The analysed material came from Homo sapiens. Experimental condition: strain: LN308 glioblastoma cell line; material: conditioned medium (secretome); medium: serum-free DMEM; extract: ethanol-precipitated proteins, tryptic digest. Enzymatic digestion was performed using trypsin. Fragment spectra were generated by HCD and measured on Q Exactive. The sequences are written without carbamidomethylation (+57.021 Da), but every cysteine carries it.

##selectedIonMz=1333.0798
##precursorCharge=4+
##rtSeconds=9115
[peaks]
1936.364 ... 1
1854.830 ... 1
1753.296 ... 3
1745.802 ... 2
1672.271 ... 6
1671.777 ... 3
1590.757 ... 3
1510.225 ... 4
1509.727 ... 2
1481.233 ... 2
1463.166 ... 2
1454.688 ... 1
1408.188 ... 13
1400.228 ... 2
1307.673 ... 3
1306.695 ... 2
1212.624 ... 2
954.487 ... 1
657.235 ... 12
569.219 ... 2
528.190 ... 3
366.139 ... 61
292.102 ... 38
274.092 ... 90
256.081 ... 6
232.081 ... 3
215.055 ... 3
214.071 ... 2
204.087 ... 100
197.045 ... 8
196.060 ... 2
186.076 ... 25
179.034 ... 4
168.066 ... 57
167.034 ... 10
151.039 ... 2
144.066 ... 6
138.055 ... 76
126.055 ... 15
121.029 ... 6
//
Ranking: no confident match